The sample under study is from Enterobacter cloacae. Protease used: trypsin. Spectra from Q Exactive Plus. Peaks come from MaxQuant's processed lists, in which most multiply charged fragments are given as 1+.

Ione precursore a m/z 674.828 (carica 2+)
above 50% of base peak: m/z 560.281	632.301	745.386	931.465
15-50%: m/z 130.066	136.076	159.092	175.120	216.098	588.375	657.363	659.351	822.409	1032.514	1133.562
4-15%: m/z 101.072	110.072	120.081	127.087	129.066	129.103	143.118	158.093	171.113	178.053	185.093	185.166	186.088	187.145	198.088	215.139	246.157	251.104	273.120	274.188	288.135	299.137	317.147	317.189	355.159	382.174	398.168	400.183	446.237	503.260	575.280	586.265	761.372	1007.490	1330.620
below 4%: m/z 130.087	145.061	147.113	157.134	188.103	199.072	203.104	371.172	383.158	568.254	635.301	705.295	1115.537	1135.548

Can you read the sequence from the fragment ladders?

The precursor m/z of 674.828 at charge 2+ translates to a neutral mass of 1347.641 Da.

y ladder as read from the C-terminus, with water plus a proton (19.018) as the base:
y1 175.120: +156.102 = R
y2 246.157: +71.037 = A
y4 446.237: +200.080 = perhaps A + E (order unknown)
y5 575.280: +129.043 = E
y6 632.301: +57.021 = G
y7 745.386: +113.085 = L/I
y8 931.465: +186.079 = W
y9 1032.514: +101.049 = T
y10 1133.562: +101.048 = T
From the end of the y ladder to the whole peptide (MH+): 215.09 = perhaps N + T, or Q + S (order unknown)

b series, N-terminal residue first, counted from a proton (1.007):
b2 216.098: +215.091 = perhaps N + T, or Q + S (order unknown)
b3 317.147: +101.049 = T

So far the sequence reads <gap 215.091>TTWLGE<gap 200.080>AR, with masses in place of the unread parts. Any L could be I.

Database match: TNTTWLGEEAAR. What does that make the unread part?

TN accounts for the 215.091 gap (calc. 215.091).
EA accounts for the 200.080 gap (calc. 200.080).
Peptide mass: 1347.642 Da (calculated).

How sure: confident, 99%
Peak assignments: 143.118 internal LG-CO; 158.093 y1-NH3+; 159.092 imm(W); 171.113 internal LG; 175.120 y1+; 185.093 internal TT-H2O; 188.103 a2+; 198.088 b2-H2O+; 199.072 b2-NH3+; 203.104 internal TT; 216.098 b2+; 246.157 y2+; 288.135 internal TW; 299.137 b3-H2O+; 317.147 b3+; 400.183 b4-H2O+; 446.237 y4+; 575.280 y5+; 586.265 b5-H2O+; 632.301 y6+; 745.386 y7+; 931.465 y8+; 1032.514 y9+; 1133.562 y10+